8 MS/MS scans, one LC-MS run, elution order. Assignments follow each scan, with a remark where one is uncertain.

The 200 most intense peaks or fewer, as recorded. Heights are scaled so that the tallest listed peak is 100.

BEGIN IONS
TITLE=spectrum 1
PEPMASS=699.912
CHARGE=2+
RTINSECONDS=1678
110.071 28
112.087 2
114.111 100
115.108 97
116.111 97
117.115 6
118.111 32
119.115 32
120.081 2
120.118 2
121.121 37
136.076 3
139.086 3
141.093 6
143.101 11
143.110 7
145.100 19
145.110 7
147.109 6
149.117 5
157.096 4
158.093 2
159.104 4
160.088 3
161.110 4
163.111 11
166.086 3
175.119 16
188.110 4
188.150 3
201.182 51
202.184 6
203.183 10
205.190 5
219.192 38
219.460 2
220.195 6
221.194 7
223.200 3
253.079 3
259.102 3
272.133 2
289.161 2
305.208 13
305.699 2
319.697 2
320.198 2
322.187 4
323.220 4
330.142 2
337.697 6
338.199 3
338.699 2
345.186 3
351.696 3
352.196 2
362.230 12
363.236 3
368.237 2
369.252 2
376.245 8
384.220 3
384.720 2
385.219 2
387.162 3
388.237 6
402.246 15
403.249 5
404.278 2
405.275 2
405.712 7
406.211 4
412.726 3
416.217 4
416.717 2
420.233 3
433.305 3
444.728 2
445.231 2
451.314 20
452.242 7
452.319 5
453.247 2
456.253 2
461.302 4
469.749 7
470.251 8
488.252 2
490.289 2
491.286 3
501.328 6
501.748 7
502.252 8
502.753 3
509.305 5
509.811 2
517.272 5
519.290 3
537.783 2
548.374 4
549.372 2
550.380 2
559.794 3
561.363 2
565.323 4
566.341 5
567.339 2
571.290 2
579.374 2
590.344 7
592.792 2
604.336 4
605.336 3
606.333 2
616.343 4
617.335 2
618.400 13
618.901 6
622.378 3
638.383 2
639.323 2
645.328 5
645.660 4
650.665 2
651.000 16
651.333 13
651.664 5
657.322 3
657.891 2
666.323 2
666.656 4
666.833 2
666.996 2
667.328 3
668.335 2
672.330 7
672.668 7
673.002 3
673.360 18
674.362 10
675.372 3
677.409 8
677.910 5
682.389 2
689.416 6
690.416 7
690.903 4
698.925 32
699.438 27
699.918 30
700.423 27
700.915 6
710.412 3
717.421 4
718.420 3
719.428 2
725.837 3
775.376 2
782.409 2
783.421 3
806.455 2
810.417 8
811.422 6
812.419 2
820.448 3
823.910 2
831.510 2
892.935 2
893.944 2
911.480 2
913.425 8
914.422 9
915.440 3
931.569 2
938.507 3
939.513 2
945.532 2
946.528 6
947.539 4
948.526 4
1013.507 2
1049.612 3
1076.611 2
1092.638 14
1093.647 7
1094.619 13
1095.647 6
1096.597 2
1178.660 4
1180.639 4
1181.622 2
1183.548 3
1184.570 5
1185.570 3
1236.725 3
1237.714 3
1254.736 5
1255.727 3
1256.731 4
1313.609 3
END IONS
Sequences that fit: {"(itraq8)-GVEVMQK(itraq8)": "fair, 65%"}
Fragment matches: reporter ion = 114.111, reporter ion = 115.108, reporter ion = 116.111, reporter ion = 117.115, reporter ion = 118.111, reporter ion = 119.115, reporter ion = 120.118, reporter ion = 121.121, b1 = 362.230, b1 iso1 = 363.236, a2 = 433.305, y1 = 451.314, y1 iso1 = 452.319, b2 = 461.302, y6^2 = 519.290, y2-18 = 561.363, y2 = 579.374, b3 = 590.344, b4 = 689.416, p-18^2 = 690.903, y3 = 710.412, b5 = 820.448, y5 = 938.507, y5 iso1 = 939.513, b6 = 948.526

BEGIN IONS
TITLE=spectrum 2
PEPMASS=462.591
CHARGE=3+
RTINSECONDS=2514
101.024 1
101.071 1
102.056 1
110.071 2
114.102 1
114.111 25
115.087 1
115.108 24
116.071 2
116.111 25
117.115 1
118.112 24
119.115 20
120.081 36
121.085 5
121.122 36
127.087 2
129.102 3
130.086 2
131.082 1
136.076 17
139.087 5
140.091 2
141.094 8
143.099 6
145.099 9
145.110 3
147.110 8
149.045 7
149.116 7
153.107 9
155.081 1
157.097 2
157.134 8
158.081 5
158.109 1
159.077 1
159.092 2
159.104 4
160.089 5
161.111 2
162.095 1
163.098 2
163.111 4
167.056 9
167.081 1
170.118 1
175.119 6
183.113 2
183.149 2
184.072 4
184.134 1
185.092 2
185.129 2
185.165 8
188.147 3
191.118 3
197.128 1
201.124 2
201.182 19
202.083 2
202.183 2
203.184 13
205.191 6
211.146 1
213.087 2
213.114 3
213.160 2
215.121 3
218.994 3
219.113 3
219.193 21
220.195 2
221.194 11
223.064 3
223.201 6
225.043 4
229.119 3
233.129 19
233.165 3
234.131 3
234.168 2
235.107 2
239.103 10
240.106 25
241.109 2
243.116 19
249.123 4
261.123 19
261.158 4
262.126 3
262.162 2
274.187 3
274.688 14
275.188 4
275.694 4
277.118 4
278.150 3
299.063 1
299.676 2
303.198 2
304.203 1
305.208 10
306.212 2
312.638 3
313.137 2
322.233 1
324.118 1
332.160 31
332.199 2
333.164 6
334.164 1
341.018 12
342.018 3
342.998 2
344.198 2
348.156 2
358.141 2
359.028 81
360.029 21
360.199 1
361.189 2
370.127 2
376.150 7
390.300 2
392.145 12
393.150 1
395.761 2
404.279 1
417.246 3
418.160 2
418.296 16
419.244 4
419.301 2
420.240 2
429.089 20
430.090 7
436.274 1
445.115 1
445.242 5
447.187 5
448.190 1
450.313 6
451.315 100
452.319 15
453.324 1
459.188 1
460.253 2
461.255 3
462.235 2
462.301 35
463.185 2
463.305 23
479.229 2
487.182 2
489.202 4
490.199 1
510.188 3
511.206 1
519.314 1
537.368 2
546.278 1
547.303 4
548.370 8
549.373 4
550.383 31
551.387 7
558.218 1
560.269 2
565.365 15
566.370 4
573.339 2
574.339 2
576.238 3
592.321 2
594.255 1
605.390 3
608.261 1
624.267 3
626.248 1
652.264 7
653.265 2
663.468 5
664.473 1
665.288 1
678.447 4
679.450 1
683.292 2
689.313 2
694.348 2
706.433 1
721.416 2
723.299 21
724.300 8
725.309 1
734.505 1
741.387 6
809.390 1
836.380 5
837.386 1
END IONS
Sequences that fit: {"FEDPYALVK(itraq8)": "firm, 99%"}
Fragment matches: imm. E = 102.056, reporter ion = 114.102, reporter ion = 114.111, reporter ion = 115.108, reporter ion = 116.111, reporter ion = 117.115, reporter ion = 118.112, reporter ion = 119.115, reporter ion = 121.122, imm. Y = 136.076, a2 = 249.123, b2 = 277.118, internal-PYA = 332.160, internal-PYA iso1 = 333.164, internal-PYA iso2 = 334.164, internal-DPY = 376.150, b3 = 392.145, b3 iso1 = 393.150, internal-PYAL = 445.242, internal-DPYA = 447.187, internal-DPYA iso1 = 448.190, y1 = 451.315, y1 iso1 = 452.319, y1 iso2 = 453.324, b4 = 489.202, y2 = 550.383, y2 iso1 = 551.387, a5 = 624.267, b5 = 652.264, b5 iso1 = 653.265, y3 = 663.468, y3 iso1 = 664.473, b6 = 723.299, b6 iso1 = 724.300, b6 iso2 = 725.309, y4 = 734.505, b7 = 836.380, b7 iso1 = 837.386

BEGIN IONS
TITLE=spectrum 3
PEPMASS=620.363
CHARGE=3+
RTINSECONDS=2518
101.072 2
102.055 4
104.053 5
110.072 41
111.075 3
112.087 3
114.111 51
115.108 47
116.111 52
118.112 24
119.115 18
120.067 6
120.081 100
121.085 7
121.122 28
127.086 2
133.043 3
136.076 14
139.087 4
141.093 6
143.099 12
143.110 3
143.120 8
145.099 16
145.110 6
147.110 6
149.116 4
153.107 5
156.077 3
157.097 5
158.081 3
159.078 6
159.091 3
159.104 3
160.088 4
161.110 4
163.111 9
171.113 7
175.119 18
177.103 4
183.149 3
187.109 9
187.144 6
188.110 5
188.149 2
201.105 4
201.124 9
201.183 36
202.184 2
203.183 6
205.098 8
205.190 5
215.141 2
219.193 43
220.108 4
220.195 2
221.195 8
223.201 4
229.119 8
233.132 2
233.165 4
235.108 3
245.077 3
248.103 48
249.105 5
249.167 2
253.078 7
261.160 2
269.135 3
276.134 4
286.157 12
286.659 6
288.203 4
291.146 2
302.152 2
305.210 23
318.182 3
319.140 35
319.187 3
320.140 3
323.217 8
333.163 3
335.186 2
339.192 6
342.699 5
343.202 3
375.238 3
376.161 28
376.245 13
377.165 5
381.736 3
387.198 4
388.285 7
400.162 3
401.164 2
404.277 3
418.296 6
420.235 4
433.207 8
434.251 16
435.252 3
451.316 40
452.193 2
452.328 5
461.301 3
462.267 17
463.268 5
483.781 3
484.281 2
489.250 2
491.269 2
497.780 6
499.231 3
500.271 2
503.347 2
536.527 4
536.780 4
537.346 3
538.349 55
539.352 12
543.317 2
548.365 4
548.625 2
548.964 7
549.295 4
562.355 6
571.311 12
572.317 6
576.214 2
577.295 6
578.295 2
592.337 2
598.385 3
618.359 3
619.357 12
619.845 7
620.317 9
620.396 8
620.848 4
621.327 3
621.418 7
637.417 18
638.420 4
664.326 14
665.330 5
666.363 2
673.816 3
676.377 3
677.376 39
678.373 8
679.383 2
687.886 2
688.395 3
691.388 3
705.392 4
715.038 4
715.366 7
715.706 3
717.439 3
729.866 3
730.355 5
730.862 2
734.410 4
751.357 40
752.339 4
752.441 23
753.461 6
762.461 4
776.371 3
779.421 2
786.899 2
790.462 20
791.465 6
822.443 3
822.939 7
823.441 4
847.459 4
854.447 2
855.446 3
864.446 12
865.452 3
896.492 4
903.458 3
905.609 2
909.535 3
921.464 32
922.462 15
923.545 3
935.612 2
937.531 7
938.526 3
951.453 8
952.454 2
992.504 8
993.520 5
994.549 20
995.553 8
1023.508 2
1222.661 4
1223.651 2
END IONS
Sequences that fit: {"K(itraq8)EDIFGIDVSK(itraq8)": "firm, 98%"}
Fragment matches: imm. E = 102.055, reporter ion = 114.111, reporter ion = 115.108, reporter ion = 116.111, reporter ion = 118.112, reporter ion = 119.115, reporter ion = 121.122, intact tag = 305.210, internal-IFG = 318.182, b3^2 = 339.192, internal-DIFG = 433.207, y1 = 451.316, b6^2 = 497.780, y2 = 538.349, y2 iso1 = 539.352, b2 = 562.355, y3 = 637.417, y3 iso1 = 638.420, b3 = 677.376, b3 iso1 = 678.373, b3 iso2 = 679.383, y4 = 752.441, a4 = 762.461, b4 = 790.462, b4 iso1 = 791.465, a5 = 909.535, b5 = 937.531, b5 iso1 = 938.526, b6 = 994.549, b6 iso1 = 995.553, b8 = 1222.661

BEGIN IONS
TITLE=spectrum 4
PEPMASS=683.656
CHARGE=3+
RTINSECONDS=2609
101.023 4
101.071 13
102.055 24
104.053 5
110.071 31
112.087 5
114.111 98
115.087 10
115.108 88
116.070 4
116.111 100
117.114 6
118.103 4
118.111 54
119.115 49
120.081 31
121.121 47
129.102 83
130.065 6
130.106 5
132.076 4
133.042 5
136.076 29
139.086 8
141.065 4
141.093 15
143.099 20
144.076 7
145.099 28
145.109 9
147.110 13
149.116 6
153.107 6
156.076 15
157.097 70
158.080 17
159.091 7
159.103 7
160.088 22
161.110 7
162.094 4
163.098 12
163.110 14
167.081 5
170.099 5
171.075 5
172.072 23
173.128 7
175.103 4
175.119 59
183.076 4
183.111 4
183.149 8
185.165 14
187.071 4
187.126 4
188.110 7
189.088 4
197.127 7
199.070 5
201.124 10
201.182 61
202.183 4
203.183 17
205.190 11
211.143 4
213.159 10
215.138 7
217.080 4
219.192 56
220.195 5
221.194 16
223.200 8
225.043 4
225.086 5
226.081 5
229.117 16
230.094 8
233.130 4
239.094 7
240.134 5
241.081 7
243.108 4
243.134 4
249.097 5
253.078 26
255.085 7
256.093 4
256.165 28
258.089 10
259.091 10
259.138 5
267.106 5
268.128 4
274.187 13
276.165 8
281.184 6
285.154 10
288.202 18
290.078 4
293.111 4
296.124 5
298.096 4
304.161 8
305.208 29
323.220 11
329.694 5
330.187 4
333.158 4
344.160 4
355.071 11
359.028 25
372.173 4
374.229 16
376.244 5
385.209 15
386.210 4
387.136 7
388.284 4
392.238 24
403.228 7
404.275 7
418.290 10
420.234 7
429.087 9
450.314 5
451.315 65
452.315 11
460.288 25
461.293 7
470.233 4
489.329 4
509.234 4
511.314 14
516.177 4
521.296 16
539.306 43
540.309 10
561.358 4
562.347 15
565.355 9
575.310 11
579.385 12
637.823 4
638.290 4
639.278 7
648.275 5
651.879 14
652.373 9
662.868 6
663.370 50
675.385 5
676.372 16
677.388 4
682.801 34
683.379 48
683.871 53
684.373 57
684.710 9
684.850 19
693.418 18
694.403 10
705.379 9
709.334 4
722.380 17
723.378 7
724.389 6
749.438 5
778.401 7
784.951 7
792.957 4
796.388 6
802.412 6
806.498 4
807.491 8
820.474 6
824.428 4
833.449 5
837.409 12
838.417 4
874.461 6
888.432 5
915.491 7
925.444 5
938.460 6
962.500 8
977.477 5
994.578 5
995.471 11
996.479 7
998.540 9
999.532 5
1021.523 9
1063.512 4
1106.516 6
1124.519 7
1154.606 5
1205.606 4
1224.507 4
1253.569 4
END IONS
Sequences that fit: {"(itraq8)-SFPC(cam)EEGTDFDALTR": "firm, 99%"}
Fragment matches: imm. E = 102.055, imm. R-17 = 112.087, reporter ion = 114.111, reporter ion = 115.108, reporter ion = 116.111, reporter ion = 117.114, reporter ion = 118.103, reporter ion = 118.111, reporter ion = 119.115, reporter ion = 121.121, imm. C(cam) = 133.042, y1 = 175.119, y2-17 = 259.138, y2 = 276.165, intact tag = 305.208, b1 = 392.238, y4 = 460.288, y4 iso1 = 461.293, a2 = 511.314, b2-18 = 521.296, b2 = 539.306, b2 iso1 = 540.309, y5 = 575.310, y6 = 722.380, y6 iso1 = 723.378, b4-18 = 778.401, b4 = 796.388, y7 = 837.409, y7 iso1 = 838.417, b5 = 925.444, y8 = 938.460, y9-18 = 977.477, y9 = 995.471, y9 iso1 = 996.479, y10-18 = 1106.516, y10 = 1124.519, y11 = 1253.569

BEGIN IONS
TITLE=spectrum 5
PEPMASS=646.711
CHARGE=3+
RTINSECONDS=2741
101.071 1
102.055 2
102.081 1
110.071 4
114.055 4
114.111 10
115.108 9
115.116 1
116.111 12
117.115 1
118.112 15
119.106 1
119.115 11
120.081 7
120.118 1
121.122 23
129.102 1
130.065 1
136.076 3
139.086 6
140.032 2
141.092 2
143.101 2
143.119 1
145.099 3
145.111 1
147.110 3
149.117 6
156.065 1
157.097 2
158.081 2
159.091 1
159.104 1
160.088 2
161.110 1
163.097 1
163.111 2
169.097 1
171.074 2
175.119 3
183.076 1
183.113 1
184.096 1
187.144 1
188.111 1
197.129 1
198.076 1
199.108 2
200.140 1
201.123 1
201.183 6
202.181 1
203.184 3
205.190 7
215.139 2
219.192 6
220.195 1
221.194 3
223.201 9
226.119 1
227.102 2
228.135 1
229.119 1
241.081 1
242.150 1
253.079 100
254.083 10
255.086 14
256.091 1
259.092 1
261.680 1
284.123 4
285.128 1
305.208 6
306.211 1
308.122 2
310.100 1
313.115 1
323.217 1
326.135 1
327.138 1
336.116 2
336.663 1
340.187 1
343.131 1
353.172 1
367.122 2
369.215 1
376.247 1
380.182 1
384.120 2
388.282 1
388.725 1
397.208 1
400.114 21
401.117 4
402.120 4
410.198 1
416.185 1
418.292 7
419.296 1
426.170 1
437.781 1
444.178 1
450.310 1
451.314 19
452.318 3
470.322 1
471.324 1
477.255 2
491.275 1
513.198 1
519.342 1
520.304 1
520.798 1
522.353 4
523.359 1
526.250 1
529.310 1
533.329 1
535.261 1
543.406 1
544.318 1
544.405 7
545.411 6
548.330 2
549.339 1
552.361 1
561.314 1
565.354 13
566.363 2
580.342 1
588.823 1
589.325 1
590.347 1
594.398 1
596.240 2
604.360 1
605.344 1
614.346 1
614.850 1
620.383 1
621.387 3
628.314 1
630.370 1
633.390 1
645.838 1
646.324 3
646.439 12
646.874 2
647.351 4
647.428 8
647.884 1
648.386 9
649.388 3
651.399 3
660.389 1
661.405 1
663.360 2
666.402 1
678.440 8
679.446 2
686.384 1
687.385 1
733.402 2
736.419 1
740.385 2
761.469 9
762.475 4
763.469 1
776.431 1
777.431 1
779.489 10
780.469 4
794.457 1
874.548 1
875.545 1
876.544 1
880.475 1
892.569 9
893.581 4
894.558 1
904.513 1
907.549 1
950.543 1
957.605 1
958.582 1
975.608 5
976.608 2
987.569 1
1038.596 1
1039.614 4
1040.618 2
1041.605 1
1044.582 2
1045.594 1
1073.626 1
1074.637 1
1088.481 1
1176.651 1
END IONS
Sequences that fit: {"(itraq8)-LTEIPEGLEEAK(itraq8) picked at isotope +1": "good, 85%"}
Fragment matches: imm. E = 102.055, reporter ion = 114.111, reporter ion = 115.108, reporter ion = 115.116, reporter ion = 116.111, reporter ion = 117.115, reporter ion = 118.112, reporter ion = 119.106, reporter ion = 119.115, reporter ion = 120.118, reporter ion = 121.122, y2^2 = 261.680, b1 = 418.292, b1 iso1 = 419.296, y1 = 451.314, y1 iso1 = 452.318, b2 = 519.342, y2 = 522.353, y2 iso1 = 523.359, y8^2 = 588.823, y8^2 iso1 = 589.325, a3 = 620.383, a3 iso1 = 621.387, b3-18 = 630.370, y3-18 = 633.390, b3 = 648.386, b3 iso1 = 649.388, y3 = 651.399, b4 = 761.469, b4 iso1 = 762.475, y6 = 950.543, b6 = 987.569, b7 = 1044.582, b7 iso1 = 1045.594

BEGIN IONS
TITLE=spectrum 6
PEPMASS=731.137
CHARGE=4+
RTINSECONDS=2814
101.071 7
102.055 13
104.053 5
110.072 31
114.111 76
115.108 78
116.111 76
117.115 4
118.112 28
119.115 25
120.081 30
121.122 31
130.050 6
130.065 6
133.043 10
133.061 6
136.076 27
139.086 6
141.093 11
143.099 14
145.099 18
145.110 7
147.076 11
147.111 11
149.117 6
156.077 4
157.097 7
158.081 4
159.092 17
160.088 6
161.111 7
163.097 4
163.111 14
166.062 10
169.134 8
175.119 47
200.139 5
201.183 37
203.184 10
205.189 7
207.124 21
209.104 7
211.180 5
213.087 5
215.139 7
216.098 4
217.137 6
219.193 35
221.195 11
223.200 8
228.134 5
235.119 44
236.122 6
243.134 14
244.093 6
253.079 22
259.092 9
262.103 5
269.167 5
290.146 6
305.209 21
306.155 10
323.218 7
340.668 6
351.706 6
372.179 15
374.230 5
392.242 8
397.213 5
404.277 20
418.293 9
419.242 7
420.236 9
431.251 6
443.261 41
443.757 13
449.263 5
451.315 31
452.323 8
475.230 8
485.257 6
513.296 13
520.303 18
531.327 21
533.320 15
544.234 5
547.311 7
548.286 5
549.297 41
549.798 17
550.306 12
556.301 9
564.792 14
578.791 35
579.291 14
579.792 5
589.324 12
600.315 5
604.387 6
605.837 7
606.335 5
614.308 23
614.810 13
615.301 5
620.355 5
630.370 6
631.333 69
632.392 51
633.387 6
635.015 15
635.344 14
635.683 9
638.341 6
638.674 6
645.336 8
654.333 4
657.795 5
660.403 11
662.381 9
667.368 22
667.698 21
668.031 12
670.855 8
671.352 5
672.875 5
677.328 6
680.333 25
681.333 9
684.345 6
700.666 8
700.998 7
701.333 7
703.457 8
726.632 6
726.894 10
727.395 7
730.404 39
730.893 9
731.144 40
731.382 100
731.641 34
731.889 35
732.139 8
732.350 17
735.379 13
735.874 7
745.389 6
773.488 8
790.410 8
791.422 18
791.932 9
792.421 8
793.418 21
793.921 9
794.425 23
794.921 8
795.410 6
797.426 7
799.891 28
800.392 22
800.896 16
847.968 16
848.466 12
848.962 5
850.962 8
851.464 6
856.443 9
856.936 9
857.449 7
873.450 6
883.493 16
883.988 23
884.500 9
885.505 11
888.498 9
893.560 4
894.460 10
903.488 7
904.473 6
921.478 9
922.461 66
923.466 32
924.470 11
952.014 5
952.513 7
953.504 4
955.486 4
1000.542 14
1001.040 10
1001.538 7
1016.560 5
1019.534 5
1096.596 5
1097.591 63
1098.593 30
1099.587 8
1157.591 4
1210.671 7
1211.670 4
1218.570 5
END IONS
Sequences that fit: {"(itraq8)-SGAC(cam)LEPHALEELIPDYK(itraq8)DR": "firm, 99%"}
Fragment matches: imm. E = 102.055, imm. H = 110.072, reporter ion = 114.111, reporter ion = 115.108, reporter ion = 116.111, reporter ion = 117.115, reporter ion = 118.112, reporter ion = 119.115, reporter ion = 121.122, imm. C(cam) = 133.043, imm. Y = 136.076, y1 = 175.119, internal-PH-28 = 207.124, internal-HA = 209.104, internal-PD = 213.087, internal-LE-28 = 215.139, internal-PH = 235.119, internal-PH iso1 = 236.122, internal-LE = 243.134, internal-EE = 259.092, y2 = 290.146, internal-PHA = 306.155, internal-LEE = 372.179, b1 = 392.242, internal-PHAL = 419.242, b2-18 = 431.251, y4^2 = 443.261, b2 = 449.263, b3 = 520.303, internal-PHALE = 548.286, y6^2 = 549.297, y6^2 iso1 = 549.798, b8^2 = 578.791, b8^2 iso1 = 579.291, b8^2 iso2 = 579.792, y12^3 = 589.324, y7^2 = 605.837, y7^2 iso1 = 606.335, b9^2 = 614.308, b9^2 iso1 = 614.810, y13^3 = 635.015, y13^3 iso1 = 635.344, y13^3 iso2 = 635.683, y8^2 = 662.381, y14^3 = 667.368, y14^3 iso1 = 667.698, y14^3 iso2 = 668.031, b10^2 = 670.855, b10^2 iso1 = 671.352, internal-PHALEE = 677.328, b4 = 680.333, b4 iso1 = 681.333, p-18^4 = 726.632, y9^2 = 726.894, y9^2 iso1 = 727.395, b11^2 = 735.379, b11^2 iso1 = 735.874, y10^2 = 791.422, b5 = 793.418, b12^2 = 799.891, b12^2 iso1 = 800.392, b12^2 iso2 = 800.896, y11^2 = 847.968, y11^2 iso1 = 848.466, y11^2 iso2 = 848.962, b13^2 = 856.443, y12^2 = 883.493, y12^2 iso1 = 883.988, y4 = 885.505, a6 = 894.460, b6 = 922.461, b6 iso1 = 923.466, b6 iso2 = 924.470, y13^2 = 952.014, b15-18^2 = 952.513, y5 = 1000.542, y5 iso1 = 1001.538, y6 = 1097.591, y6 iso1 = 1098.593, y6 iso2 = 1099.587, y7 = 1210.671, y7 iso1 = 1211.670

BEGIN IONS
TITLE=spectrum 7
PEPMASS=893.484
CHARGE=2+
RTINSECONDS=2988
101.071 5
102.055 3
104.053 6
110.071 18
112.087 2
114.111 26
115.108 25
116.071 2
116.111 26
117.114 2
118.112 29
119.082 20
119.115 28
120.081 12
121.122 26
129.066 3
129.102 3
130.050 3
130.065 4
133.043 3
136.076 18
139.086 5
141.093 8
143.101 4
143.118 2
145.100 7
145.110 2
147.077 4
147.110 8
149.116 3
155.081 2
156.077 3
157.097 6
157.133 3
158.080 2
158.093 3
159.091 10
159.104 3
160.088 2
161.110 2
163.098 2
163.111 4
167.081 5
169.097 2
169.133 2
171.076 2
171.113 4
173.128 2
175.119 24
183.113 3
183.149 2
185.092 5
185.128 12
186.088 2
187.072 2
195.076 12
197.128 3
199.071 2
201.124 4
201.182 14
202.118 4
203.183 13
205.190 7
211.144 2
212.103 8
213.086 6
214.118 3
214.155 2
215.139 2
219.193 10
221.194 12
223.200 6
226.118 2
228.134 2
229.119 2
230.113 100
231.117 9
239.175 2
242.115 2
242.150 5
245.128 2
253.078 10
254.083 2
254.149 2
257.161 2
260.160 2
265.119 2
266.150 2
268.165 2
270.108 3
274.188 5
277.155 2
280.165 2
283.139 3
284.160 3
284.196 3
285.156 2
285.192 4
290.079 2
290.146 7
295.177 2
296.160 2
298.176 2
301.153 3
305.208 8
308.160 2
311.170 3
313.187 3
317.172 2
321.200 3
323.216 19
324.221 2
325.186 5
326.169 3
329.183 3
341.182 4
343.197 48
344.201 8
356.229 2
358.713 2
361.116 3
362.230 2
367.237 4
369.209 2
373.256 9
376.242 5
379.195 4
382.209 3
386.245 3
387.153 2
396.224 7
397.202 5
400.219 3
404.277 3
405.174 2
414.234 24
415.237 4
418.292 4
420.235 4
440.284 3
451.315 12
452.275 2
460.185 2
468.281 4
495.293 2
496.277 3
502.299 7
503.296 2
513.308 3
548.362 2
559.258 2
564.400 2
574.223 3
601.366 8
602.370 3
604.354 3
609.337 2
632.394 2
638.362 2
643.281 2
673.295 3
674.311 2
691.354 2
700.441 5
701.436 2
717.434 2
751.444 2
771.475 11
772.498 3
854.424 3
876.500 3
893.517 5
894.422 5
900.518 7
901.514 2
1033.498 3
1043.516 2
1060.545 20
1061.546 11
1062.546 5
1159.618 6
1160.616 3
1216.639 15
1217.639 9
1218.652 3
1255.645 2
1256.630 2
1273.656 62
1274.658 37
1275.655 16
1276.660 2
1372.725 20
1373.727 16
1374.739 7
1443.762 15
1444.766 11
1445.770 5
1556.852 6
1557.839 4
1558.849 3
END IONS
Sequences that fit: {"TQLAVGGVC(cam)EAVVEVVR": "firm, 99%"}
Fragment matches: imm. Q = 101.071, imm. E = 102.055, imm. R-17 = 112.087, reporter ion = 114.111, reporter ion = 115.108, reporter ion = 116.111, reporter ion = 117.114, reporter ion = 118.112, reporter ion = 119.115, reporter ion = 121.122, internal-VG-28 = 129.102, imm. C(cam) = 133.043, internal-AV-28 = 143.118, internal-VG = 157.097, internal-LA-28 = 157.133, y1-17 = 158.093, internal-AV = 171.113, y1 = 175.119, internal-LA = 185.128, internal-VE-28 = 201.124, a2 = 202.118, b2-18 = 212.103, b2-17 = 213.086, internal-VGG = 214.118, internal-QL-28 = 214.155, internal-AVG = 228.134, internal-VE = 229.119, b2 = 230.113, b2 iso1 = 231.117, internal-QL = 242.150, y2-17 = 257.161, y2 = 274.188, internal-LAV = 284.196, internal-AVGG = 285.156, internal-C(cam)E = 290.079, internal-QLA = 313.187, b3-18 = 325.186, b3-17 = 326.169, b3 = 343.197, b3 iso1 = 344.201, y3-17 = 356.229, internal-C(cam)EA = 361.116, y3 = 373.256, b4-18 = 396.224, b4 = 414.234, b4 iso1 = 415.237, internal-VC(cam)EA = 460.185, b5-18 = 495.293, b5-17 = 496.277, y4 = 502.299, b5 = 513.308, y5 = 601.366, y5 iso1 = 602.370, b7-18 = 609.337, y6 = 700.441, y7 = 771.475, y8 = 900.518, y8 iso1 = 901.514, y9-17 = 1043.516, y9 = 1060.545, y9 iso1 = 1061.546, y9 iso2 = 1062.546, y10 = 1159.618, y10 iso1 = 1160.616, y11 = 1216.639, y11 iso1 = 1217.639, y11 iso2 = 1218.652, y12-18 = 1255.645, y12-17 = 1256.630, y12 = 1273.656, y12 iso1 = 1274.658, y12 iso2 = 1275.655, y12 iso3 = 1276.660, y13 = 1372.725, y13 iso1 = 1373.727, y13 iso2 = 1374.739, y14 = 1443.762, y14 iso1 = 1444.766, y14 iso2 = 1445.770, y15 = 1556.852

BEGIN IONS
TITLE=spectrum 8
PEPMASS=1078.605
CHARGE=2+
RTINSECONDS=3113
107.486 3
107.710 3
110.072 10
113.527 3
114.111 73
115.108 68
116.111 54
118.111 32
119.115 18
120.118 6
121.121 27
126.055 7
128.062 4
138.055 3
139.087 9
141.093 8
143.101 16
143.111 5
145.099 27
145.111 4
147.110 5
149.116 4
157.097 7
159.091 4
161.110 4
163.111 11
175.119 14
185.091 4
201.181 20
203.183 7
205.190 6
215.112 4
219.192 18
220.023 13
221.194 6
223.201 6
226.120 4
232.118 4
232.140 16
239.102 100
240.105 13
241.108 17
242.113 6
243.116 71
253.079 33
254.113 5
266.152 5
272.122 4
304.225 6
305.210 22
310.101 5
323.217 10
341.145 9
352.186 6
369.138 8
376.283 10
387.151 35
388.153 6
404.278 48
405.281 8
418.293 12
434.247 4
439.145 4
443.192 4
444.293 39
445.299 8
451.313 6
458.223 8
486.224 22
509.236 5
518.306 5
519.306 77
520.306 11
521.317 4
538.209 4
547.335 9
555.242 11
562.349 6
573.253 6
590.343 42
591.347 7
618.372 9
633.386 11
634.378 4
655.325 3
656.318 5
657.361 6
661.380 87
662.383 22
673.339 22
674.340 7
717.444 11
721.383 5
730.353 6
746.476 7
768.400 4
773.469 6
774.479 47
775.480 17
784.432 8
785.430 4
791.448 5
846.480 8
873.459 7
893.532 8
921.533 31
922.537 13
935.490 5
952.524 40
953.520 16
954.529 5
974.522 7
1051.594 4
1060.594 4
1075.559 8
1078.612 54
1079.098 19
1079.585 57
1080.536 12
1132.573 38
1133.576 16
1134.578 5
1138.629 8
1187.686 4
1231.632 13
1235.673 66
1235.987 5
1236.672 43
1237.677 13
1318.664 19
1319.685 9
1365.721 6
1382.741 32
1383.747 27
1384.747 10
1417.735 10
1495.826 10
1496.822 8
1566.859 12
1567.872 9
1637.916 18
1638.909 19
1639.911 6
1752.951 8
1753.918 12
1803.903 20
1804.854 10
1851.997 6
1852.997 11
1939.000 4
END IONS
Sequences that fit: unidentified

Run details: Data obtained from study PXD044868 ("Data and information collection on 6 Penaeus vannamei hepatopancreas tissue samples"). The origin of the sample is Penaeus vannamei. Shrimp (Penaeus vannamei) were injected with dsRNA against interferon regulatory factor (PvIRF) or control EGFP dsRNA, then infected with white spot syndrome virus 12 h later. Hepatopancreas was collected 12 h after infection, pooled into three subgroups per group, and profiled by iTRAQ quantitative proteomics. Experimental condition: material: hepatopancreas; treatment: white spot syndrome virus infection; time: 12 h post infection. Digest: trypsin. Spectra were acquired on Q Exactive HF.